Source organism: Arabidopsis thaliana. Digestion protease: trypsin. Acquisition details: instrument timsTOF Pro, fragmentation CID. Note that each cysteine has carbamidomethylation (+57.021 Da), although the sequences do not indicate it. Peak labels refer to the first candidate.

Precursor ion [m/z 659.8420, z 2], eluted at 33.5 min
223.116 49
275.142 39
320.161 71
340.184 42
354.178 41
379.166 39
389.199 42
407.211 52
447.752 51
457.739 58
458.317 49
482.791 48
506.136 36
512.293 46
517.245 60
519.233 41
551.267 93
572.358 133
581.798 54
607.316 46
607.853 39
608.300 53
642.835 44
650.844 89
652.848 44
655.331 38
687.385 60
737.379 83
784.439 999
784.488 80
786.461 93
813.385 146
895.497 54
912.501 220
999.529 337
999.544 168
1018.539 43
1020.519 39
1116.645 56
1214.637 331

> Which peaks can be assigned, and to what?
[(458.317, "y4+"), (572.358, "y5+ +N"), (687.385, "y6+ +D"), (784.439, "y7+ +P"), (912.501, "y8+ +Q"), (999.529, "y9+ +S"), (581.798, "y10++ +Y"), (320.161, "b3+ +GVY"), (447.752, "y8-H2O++"), (517.245, "b5-H2O+"), (650.844, "parent-H2O++"), (379.166, "int(YSQ)")]

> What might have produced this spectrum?
GVYSQPDNILGR, probability 99%

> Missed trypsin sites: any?
None present.